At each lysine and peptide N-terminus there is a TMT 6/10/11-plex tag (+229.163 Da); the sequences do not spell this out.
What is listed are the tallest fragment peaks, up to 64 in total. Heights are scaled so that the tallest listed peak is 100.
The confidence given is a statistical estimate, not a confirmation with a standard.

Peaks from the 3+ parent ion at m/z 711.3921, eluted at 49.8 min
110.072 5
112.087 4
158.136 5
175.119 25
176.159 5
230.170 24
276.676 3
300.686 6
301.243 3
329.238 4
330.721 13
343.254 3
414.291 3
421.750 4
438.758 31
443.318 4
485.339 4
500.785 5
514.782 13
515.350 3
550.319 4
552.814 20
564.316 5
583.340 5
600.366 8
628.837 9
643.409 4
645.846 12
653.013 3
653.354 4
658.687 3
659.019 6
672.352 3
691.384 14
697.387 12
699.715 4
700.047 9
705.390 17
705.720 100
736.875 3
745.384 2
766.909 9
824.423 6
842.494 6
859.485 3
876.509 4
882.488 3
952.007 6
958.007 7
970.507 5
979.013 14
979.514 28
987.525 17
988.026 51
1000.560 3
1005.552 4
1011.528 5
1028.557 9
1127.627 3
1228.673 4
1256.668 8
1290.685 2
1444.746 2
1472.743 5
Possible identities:
#1 VRDLEGEVESEQKR, very strong, 99%
Elemental formula: C84[13C]8H156N24[15N]2O31; Monoisotopic mass: 2131.1639 Da; Share of listed intensity explained: 64%; Cleavages seen: 10 of 13; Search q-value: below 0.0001; Order not fixed by the main ion series: L4-E5, G6-E7, Q12-K13
Fragment ions: 175.119: y1, 330.721: y3^2, 876.509: y5, 438.758: y5^2, 1005.552: y6, 552.814: y7^2, 1290.685: y9, 645.846: y9^2, 766.909: y11^2, 824.423: y12^2, 329.238: b1, 485.339: b2, 600.366: b3, 300.686: b3^2, 842.494: b5, 421.750: b5^2, 1028.557: b7, 514.782: b7^2, 1127.627: b8, 564.316: b8^2, 1256.668: b9, 628.837: b9^2, 672.352: b10^2, 1472.743: b11, 736.875: b11^2, 515.350: y2-NH3, 643.409: y3-NH3, 859.485: y5-NH3, 583.340: b3-NH3, 882.488: b6-NH3, 1011.528: b7-NH3, 301.243: a1, 1000.560: a7, 1228.673: a9, 1444.746: a11, 705.390: precursor-H2O^3, 705.720: precursor-NH3^3, 112.087: immonium R-NH3, 230.170: intact tag

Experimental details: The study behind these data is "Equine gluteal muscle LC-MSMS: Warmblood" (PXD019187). The sample derives from Equus caballus. Digest: trypsin. MS instrument: Q Exactive HF.